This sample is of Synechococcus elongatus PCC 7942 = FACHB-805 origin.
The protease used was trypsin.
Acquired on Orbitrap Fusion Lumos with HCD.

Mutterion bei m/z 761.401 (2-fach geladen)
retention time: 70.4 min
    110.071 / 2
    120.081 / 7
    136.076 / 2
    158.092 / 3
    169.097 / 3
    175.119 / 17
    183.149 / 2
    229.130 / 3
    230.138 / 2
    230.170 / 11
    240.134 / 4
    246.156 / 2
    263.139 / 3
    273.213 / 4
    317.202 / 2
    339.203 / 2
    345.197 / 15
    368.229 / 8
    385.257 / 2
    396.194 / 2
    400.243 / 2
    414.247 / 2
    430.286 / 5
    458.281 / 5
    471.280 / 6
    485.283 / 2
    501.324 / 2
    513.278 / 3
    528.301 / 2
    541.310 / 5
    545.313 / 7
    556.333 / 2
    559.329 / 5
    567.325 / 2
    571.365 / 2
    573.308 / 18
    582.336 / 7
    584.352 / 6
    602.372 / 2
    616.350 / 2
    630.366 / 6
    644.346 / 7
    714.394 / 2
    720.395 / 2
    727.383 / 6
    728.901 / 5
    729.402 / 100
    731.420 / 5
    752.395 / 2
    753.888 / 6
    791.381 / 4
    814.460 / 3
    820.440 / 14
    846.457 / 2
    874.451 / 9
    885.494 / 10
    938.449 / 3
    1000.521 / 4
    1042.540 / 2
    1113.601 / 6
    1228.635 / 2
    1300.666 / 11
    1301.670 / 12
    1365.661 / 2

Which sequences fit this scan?
(+229.16)-DLDAM(+15.99)FPAAVAR, 99%

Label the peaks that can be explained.
120.081 = F immonium; 158.092 = y1-NH3; 175.119 = y1; 229.130 = y2-NH3; 230.170 = tag ion; 240.134 = internal PAA; 246.156 = y2; 317.202 = a1; 339.203 = internal PAAV; 345.197 = b1; 430.286 = a2; 458.281 = b2; 545.313 = a3; 567.325 = y6-NH3; 573.308 = b3; 584.352 = y6; 616.350 = a4; 644.346 = b4; 714.394 = y7-NH3; 727.383 = b5-CH4SO; 729.402 = p-CH4SO^2; 731.420 = y7; 752.395 = p-H2O^2; 791.381 = b5; 814.460 = y8-CH4SO; 874.451 = b6-CH4SO; 885.494 = y9-CH4SO; 938.449 = b6; 1000.521 = y10-CH4SO; 1042.540 = b8-CH4SO; 1113.601 = y11-CH4SO